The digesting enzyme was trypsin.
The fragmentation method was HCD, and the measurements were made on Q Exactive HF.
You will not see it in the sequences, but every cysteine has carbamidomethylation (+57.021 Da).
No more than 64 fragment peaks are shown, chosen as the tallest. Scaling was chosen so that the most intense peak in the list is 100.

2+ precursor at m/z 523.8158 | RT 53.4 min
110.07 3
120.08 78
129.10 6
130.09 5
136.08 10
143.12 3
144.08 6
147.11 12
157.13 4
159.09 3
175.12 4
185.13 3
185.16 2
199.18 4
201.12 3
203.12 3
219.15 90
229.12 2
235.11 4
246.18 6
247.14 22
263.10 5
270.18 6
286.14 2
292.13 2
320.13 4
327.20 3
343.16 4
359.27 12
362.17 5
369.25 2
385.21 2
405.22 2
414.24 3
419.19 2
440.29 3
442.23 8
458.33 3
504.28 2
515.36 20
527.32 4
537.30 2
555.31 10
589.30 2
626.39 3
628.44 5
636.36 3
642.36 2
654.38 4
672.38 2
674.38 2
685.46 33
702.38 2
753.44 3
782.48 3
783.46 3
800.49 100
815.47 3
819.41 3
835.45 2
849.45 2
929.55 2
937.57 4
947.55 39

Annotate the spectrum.
y1 +K	147.11
y2 +V	246.18
y3 +L	359.27
y4 +V	458.33
y5 +G	515.36
y6 +I	628.44
y7 +G	685.46
y8 +D	800.49
y9 +F	947.55
b2 +VF	247.14
b3 +D	362.17
b4 +G	419.19
b6 +IG	589.30
y1-H2O	129.10
y1-NH3	130.09
y8-H2O	782.48
y8-NH3	783.46
y9-H2O	929.55
a2	219.15
FD-CO internal	235.11
FD internal	263.10
IGV internal	270.18
DGI internal	286.14
FDG internal	320.13
GIGV internal	327.20
DGIG internal	343.16
GVLV internal	369.25
Imm-F	120.08

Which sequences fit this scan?
1) VFDGIGVLVK (secure, 99%)

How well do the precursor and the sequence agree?
Since the calculated m/z is 523.8159, the error works out to -0.1 ppm.

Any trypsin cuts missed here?
Count: 0.

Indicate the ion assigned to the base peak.
mz=800.49; ion=y8; description=the last 8 residues (DGIGVLVK), charge 1+

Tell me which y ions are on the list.
y1, y2, y3, y4, y5, y6, y7, y8 and y9.